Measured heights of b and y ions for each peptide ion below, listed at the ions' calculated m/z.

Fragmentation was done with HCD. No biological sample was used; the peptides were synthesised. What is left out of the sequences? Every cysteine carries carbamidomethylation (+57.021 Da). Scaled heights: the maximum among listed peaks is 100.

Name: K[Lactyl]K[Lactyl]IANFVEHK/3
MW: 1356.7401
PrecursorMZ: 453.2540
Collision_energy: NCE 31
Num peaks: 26
142.589 1 y2^2+
147.113 64 y1
201.123 45 b2^2+
207.111 5 y3^2+
256.645 17 y4^2+
257.665 2 b3^2+
284.172 65 y2
293.184 15 b4^2+
330.179 19 y5^2+
350.205 4 b5^2+
387.201 10 y6^2+
401.239 92 b2
413.214 57 y3
422.719 11 y7^2+
473.274 4 b7^2+
512.283 79 y4
514.324 100 b3
579.319 2 y9^2+
585.361 49 b4
659.351 43 y5
699.404 47 b5
773.394 14 y6
844.431 3 y7
846.472 19 b6
957.515 1 y8
1074.583 1 b8

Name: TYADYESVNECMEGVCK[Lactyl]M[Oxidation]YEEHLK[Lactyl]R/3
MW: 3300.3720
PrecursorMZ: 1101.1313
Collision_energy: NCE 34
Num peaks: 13
175.119 51 y1
265.118 100 b2
336.155 20 b3
375.235 37 y2
451.182 34 b4
488.319 30 y3
614.246 8 b5
625.378 49 y4
754.421 32 y5
883.463 23 y6
1046.526 49 y7
1193.562 13 y8
1393.678 8 y9

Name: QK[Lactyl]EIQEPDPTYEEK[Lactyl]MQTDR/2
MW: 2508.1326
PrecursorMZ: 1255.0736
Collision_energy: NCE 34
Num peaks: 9
175.119 36 y1
329.182 23 b2
458.225 29 b3
850.409 11 y6
979.451 14 y7
1108.494 13 y8
1271.557 12 y9
1469.658 100 y11
1681.737 46 y13

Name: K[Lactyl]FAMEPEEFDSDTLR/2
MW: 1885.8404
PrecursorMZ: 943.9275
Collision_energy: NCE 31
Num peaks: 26
175.119 12 y1
288.203 4 y2
348.192 44 b2
389.251 16 y3
419.229 98 b3
427.206 1 y7^2+
504.278 5 y4
550.269 9 b4
591.310 22 y5
604.775 6 y10^2+
669.296 1 y11^2+
679.312 7 b5
706.337 7 y6
776.365 1 b6
853.405 11 y7
905.407 1 b7
982.448 9 y8
1034.450 1 b8
1111.490 5 y9
1208.543 100 y10
1296.545 1 b10
1337.586 23 y11
1383.577 1 b11
1468.626 18 y12
1539.663 23 y13
1686.732 2 y14

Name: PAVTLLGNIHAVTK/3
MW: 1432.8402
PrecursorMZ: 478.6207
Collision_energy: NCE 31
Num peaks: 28
147.113 39 y1
169.097 100 b2
248.160 20 y2
268.166 37 b3
278.166 12 y5^2+
334.708 4 y6^2+
347.229 8 y3
369.213 11 b4
391.730 4 y7^2+
418.266 21 y4
420.240 5 y8^2+
476.782 22 y9^2+
482.297 7 b5
508.798 1 b10^2+
533.324 7 y10^2+
544.317 11 b11^2+
555.325 24 y5
583.848 13 y11^2+
595.381 4 b6
633.382 17 y12^2+
668.409 7 y6
766.446 1 b8
782.452 7 y7
839.473 49 y8
879.530 1 b9
952.557 24 y9
1065.641 6 y10
1166.689 2 y11

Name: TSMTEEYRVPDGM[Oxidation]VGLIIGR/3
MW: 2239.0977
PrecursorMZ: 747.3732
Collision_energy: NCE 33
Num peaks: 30
175.119 13 y1
189.087 41 b2
232.140 11 y2
320.127 9 b3
345.224 12 y3
421.175 6 b4
458.309 23 y4
571.393 13 y5
572.313 12 y11^2+
621.847 3 y12^2+
628.414 69 y6
699.898 15 y13^2+
727.482 24 y7
757.319 2 b13^2+
781.430 45 y14^2+
835.363 2 b15^2+
845.951 44 y15^2+
910.472 64 y16^2+
931.539 26 y9
960.996 100 y17^2+
998.425 14 b8
1026.516 41 y18^2+
1046.566 4 y10
1070.032 10 y19^2+
1097.493 14 b9
1143.619 16 y11
1242.688 3 y12
1309.573 5 b11
1366.594 3 b12
1513.630 2 b13

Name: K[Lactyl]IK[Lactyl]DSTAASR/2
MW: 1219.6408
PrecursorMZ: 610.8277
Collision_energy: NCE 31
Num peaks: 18
175.119 6 y1
262.151 4 y2
314.207 22 b2
333.188 5 y3
404.225 4 y4
454.228 6 y8^2+
505.273 4 y5
510.770 5 y9^2+
514.324 12 b3
592.305 28 y6
629.350 2 b4
707.332 43 y7
716.383 1 b5
888.467 1 b7
907.448 100 y8
959.504 1 b8
1020.532 14 y9
1046.536 1 b9

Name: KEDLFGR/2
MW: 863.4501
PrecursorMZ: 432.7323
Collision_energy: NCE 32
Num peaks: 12
175.119 27 y1
232.140 14 y2
258.145 10 b2
304.164 2 y5^2+
373.172 10 b3
379.209 17 y3
486.256 2 b4
492.293 33 y4
607.320 75 y5
633.324 3 b5
690.346 1 b6
736.362 100 y6

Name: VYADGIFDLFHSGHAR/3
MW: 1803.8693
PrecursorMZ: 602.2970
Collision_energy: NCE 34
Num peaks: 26
175.119 32 y1
246.156 12 y2
263.139 64 b2
264.138 9 y5^2+
332.667 19 y6^2+
334.176 5 b3
383.215 6 y3
406.202 6 y7^2+
440.236 23 y4
449.203 3 b4
462.744 17 y8^2+
520.257 14 y9^2+
527.268 69 y5
593.791 59 y10^2+
650.333 9 y11^2+
664.327 100 y6
678.844 34 y12^2+
736.357 27 y13^2+
771.876 45 y14^2+
811.396 82 y7
853.408 14 y15^2+
924.480 43 y8
1039.507 62 y9
1186.575 91 y10
1356.681 3 y12
1471.708 4 y13

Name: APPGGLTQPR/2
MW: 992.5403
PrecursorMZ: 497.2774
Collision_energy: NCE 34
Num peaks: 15
169.097 14 b2
175.119 3 y1
266.150 1 b3
272.172 3 y2
323.171 1 b4
380.193 1 b5
400.230 1 y3
413.233 18 y8^2+
461.759 33 y9^2+
501.278 3 y4
614.362 1 y5
671.383 5 y6
728.405 18 y7
825.458 100 y8
922.510 1 y9

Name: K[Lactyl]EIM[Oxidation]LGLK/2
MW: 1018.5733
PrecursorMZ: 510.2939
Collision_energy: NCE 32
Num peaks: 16
147.113 83 y1
260.197 17 y2
295.646 1 b4^2+
317.218 32 y3
330.166 74 b2
352.188 5 b5^2+
380.699 4 b6^2+
430.302 23 y4
437.241 2 b7^2+
443.250 23 b3
577.338 39 y5
590.285 12 b4
690.422 100 y6
760.391 11 b6
819.464 68 y7
873.475 3 b7

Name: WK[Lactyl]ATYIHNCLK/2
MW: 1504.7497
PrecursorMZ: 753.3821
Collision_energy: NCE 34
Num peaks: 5
147.113 100 y1
260.197 12 y2
387.203 69 b2
458.240 28 b3
623.787 12 b9^2+